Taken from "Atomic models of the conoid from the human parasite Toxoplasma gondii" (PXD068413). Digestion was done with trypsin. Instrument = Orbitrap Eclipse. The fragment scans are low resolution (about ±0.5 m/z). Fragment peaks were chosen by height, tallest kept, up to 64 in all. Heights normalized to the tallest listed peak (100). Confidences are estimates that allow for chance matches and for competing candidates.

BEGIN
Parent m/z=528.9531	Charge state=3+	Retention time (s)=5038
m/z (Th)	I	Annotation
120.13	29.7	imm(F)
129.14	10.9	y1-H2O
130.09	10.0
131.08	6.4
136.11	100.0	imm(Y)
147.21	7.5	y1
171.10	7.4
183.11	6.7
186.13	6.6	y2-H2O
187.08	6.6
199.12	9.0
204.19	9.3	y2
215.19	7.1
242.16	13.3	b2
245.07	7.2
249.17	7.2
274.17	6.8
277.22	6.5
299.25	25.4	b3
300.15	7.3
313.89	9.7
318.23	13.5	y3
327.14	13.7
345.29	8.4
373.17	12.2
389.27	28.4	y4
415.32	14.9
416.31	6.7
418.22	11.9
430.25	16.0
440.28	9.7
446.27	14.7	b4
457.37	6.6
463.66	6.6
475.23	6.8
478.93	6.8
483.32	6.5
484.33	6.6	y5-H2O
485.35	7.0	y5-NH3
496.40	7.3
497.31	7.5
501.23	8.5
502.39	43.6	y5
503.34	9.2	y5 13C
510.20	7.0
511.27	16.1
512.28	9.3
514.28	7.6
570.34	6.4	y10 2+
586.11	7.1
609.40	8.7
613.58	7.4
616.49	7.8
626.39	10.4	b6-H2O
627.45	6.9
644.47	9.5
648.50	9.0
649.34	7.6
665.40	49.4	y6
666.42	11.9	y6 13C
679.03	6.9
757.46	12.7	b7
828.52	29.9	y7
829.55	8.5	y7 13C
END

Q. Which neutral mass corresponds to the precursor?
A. 1583.837 Da = 3 × (m/z − 1.00728).

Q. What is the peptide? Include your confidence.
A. IQGFPTLYYLANGK
Chance of being right: 0.99
Next best: none close

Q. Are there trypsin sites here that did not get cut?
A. No site was missed.